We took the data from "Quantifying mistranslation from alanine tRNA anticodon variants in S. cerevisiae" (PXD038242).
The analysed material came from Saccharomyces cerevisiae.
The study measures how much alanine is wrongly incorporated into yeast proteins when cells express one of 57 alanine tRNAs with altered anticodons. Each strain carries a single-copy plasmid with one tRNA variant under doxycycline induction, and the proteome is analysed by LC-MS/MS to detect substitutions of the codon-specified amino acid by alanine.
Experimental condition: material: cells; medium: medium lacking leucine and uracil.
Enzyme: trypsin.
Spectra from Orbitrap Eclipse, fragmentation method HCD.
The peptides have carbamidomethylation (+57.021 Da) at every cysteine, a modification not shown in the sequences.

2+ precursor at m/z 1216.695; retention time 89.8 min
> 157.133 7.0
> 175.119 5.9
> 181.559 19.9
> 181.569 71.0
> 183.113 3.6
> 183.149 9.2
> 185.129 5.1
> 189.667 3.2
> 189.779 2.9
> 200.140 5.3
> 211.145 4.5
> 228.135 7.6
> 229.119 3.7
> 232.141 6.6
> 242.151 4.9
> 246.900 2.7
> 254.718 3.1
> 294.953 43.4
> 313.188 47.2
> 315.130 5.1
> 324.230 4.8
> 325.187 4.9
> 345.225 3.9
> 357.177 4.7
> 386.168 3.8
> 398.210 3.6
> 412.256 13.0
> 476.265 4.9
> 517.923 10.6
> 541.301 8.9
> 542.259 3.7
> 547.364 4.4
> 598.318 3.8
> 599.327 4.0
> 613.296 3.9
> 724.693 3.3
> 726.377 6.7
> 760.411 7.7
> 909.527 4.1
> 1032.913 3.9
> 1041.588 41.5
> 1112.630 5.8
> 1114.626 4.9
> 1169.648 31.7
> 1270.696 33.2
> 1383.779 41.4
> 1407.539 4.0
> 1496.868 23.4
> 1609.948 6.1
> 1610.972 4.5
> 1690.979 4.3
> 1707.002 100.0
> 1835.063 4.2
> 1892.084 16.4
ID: AIQVEGQPIILTGAPAINK(+42.01)MLGR (99%)
Modified residues: acetylation on K19 | Elemental formula: C108H186N30O31S | Calculated mass: 2431.3621 Da | Intensity explained: 69% | Cleavages seen: 18 of 22 | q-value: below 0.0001 | Organism: Saccharomyces cerevisiae
Ion assignments: a2+ 157.13, y1+ 175.12, int PI-CO 183.15, b2+ 185.13, int QV-CO 200.14, int PI 211.15, int QV 228.14, int VE 229.12, y2+ 232.14, int IQ 242.15, b3+ 313.19, int EGQ 315.13, int PII 324.23, y3+ 345.23, int QVE 357.18, b4+ 412.26, y4+ 476.27, b5+ 541.30, b6+ 598.32, b7+ 726.38, y6+ 760.41, y17-NH3++ 909.53, y9+ 1041.59, y10+ 1112.63, y11+ 1169.65, y12+ 1270.70, y13+ 1383.78, y14+ 1496.87, y15+ 1609.95, y16+ 1707.00, y17+ 1835.06, y18+ 1892.08